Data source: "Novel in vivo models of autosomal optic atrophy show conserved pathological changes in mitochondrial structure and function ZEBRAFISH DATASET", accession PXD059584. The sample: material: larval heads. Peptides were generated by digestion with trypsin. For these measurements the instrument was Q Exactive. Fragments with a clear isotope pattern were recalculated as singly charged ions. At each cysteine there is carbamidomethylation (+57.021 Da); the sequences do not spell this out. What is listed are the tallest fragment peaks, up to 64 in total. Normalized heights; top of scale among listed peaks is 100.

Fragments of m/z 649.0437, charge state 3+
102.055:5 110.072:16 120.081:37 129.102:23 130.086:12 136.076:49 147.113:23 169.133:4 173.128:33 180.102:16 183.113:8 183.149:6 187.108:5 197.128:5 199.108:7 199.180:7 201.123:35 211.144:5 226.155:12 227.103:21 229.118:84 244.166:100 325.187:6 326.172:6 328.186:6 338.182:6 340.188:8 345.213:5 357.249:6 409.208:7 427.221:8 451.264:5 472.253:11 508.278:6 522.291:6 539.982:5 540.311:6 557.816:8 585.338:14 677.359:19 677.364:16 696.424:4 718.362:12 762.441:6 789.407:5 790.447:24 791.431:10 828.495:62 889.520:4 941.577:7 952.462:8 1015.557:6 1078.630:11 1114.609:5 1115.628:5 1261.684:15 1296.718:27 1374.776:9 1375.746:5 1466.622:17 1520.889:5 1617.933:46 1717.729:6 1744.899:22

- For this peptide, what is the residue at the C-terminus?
  K, that is, lysine.

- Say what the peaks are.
  y(1): 147.113
y(2): 244.166
y(3): 357.249
y(8): 828.495
y(9): 941.577
y(10): 1078.630
y(13)²⁺: 696.424
y(14): 1520.889
y(15): 1617.933
y(15)³⁺: 539.982
b(2): 229.118
b(3): 328.186
y(1)-H2O: 129.102
y(1)-NH3: 130.086
y(2)-H2O: 226.155
a(2): 201.123
int(VP-CO): 169.133
int(LP-CO): 183.149
int(VP): 197.128
int(PE-CO): 199.108
int(LP): 211.144
int(PE): 227.103
int(PAGV): 325.187
int(VPE): 326.172
int(SLH): 338.182
int(PEI): 340.188
int(PEIS): 427.221
int(ISLH): 451.264
int(PAGVF): 472.253
int(PAGVFI): 585.338
int(PEISLH): 677.359
imm(E): 102.055
imm(H): 110.072
imm(F): 120.081
y(15)³⁺ 13C: 540.311

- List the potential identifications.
  IDVPEISLHLPAGVFIPK - 0.99